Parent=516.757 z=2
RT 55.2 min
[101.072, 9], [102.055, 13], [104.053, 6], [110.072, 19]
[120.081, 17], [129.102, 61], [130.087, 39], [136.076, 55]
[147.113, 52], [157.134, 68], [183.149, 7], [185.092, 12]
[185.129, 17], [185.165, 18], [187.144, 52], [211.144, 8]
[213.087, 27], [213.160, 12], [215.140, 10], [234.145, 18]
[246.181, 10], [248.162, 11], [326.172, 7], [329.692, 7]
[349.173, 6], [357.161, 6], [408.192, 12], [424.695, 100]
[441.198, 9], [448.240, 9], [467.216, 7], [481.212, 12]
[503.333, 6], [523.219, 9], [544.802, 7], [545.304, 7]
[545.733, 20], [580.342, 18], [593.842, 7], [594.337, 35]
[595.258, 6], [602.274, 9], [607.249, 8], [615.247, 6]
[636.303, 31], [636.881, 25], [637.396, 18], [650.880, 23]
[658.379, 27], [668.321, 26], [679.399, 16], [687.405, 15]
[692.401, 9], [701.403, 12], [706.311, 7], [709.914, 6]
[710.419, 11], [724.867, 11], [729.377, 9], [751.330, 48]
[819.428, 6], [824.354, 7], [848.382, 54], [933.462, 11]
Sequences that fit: {"AIPDLDCASK": "confident"}
Modified residues: none | Molecular formula: C43H73N11O16S | Calculated monoisotopic mass: 1031.4957 Da | Explained intensity: 43% | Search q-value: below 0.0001 | Source protein: SRC kinase signaling inhibitor 1 (Srcin1, Q9QWI6) | Protein's organism: Mus musculus | Neutral mass: 1031.499 Da
Annotated peaks:
m/z 129.102: y1-H2O
m/z 130.087: y1-NH3
m/z 147.113: y1
m/z 157.134: a2
m/z 185.129: b2
m/z 234.145: y2
m/z 326.172: int. IPD
m/z 408.192: y4
m/z 424.695: y8++
m/z 441.198: int. PDLD
m/z 523.219: y5
m/z 615.247: int. PDLDCA
m/z 636.303: y6
m/z 751.330: y7
m/z 848.382: y8

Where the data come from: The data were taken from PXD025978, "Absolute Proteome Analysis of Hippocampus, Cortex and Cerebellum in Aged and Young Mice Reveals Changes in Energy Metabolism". The sample was taken from Mus musculus. Sample details: strain: C57BL/10J; extract: SDS lysate, MED FASP LysC and trypsin digest. The proteins had been digested by trypsin. Mass spectrometer: Q Exactive HF. Fragmentation method: HCD.